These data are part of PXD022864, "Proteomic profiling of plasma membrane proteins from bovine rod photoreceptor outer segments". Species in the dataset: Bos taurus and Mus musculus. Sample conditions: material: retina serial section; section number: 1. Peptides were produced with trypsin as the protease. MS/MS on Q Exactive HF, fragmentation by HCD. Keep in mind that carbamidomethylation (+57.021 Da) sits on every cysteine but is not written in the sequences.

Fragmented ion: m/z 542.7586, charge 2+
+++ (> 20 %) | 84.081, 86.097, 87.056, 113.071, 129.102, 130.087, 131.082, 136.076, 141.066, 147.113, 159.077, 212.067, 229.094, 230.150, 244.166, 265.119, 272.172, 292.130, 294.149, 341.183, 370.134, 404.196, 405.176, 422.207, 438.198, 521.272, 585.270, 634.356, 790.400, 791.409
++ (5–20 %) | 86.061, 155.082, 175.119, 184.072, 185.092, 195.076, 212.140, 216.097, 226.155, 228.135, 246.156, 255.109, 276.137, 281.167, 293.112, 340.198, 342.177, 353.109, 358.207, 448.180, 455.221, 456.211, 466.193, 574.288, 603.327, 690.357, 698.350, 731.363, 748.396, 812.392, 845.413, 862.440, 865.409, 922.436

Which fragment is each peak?
147.113 y1 +K
294.149 y2 +M(ox)
422.207 y3 +Q
585.270 y4 +Y
698.350 y5 +L
812.392 y6 +N
159.077 b2 +GT
129.102 y1-18
130.087 y1-17
230.150 y2-64
276.137 y2-18
358.207 y3-64
404.196 y3-18
521.272 y4-64
634.356 y5-64
748.396 y6-64
862.440 y7-64
141.066 b2-18
255.109 b3-18
370.134 b4-17
131.082 a2
342.177 internal-NNL
84.081 Imm-K-17
86.097 Imm-L/I
87.056 Imm-N
136.076 Imm-Y

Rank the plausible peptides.
GTNNLYQM(ox)K (very strong, 99%)

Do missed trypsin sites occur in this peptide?
None.

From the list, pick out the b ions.
b2.

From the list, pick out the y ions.
y1, y2, y3, y4, y5 and y6.

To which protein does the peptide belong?
Rod cGMP-specific 3',5'-cyclic phosphodiesterase subunit alpha (PDE6A, P11541, Bos taurus), residues 605 to 613 (shared; other genes: 5).